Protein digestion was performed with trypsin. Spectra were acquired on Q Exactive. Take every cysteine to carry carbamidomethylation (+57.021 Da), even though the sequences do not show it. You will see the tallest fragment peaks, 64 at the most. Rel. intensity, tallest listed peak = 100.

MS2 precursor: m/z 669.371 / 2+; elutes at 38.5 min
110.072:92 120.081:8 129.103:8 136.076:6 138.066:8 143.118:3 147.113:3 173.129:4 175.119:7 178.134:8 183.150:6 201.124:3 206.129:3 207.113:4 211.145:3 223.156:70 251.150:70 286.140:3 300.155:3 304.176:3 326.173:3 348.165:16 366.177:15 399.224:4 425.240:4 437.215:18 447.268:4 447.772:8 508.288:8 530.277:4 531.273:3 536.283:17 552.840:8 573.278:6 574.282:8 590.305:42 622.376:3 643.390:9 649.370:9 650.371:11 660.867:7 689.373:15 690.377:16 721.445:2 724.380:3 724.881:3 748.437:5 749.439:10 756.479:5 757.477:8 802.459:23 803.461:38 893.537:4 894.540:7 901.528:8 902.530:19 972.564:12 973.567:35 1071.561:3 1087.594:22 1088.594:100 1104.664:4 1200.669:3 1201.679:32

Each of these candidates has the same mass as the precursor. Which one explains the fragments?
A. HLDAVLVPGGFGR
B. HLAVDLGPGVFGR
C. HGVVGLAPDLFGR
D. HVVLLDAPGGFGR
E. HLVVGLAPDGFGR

A, peptide HLDAVLVPGGFGR. Matched b and y ion counts: 14 for A, 8 for B, 2 for C, 4 for D and 4 for E.

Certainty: 99%
Fragment annotation:
  1088.594 b11-H2O+
  110.072 imm H
  251.150 b2+
  223.156 a2+
  590.305 y6+
  802.459 y8+
  1087.594 y11+
  437.215 b4+
  536.283 b5+
  348.165 b3-H2O+
  366.177 b3+
  689.373 y7+
  972.564 y10+
  649.370 b6+
  508.288 a5+
  120.081 imm F
  901.528 y9+
  175.119 y1+
  573.278 y6-NH3+
  748.437 b7+
  399.224 int. LDAV
  286.140 int. DAV
  300.155 int. LDA
  1200.669 y12+